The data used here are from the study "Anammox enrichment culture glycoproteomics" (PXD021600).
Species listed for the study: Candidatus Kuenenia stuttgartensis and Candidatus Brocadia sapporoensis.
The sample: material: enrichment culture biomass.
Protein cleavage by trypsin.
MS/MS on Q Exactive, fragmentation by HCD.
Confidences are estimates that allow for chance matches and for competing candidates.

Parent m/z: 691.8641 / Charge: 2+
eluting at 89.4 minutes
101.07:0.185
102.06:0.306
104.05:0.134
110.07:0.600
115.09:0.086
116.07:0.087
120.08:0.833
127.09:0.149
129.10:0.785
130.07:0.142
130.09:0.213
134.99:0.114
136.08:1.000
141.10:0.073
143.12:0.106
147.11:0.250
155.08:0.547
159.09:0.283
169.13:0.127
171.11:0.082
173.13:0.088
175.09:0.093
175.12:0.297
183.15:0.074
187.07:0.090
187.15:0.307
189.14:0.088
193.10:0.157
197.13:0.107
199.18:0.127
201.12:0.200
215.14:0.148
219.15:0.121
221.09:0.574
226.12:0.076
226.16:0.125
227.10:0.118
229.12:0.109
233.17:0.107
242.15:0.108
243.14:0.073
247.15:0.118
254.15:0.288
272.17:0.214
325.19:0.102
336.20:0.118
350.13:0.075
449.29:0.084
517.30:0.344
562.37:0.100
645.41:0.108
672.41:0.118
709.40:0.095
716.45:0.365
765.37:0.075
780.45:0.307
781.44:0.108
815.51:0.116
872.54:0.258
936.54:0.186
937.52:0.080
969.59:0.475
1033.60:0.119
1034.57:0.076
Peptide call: YGEPGVAM(ox)LLFR(me) [high, 85%]
PTMs: oxidation on M8 and methylation on R12; Calculated mass: 1381.7064 Da; Mass error: +5.2 ppm; Intensity explained: 46%; Bonds covered: 9 of 11; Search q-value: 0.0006; From protein: Nitrite oxidoreductase subunit A (narG, Q1PZD8); Residues: 793-804; Organism: Kuenenia stuttgartiensis; Observed mass: 1381.714 Da; Order not fixed by the main ion series: Y1-G2, G5-V6
Explained peaks: Imm-Y at 136.08, Imm-F at 120.08, b2 at 221.09, y9-CH4SO at 969.59, y6-CH4SO at 716.45, y9++ at 517.30, y6 at 780.45, Imm-E at 102.06, internal-PGV at 254.15, y8-CH4SO at 872.54, y8 at 936.54, a2 at 193.10, Imm-M at 104.05, y9 at 1033.60, y2 at 336.20, y5-CH4SO at 645.41, internal-PGVA at 325.19, y4 at 562.37, y5 at 709.40, y1 at 189.14, y3 at 449.29, b3 at 350.13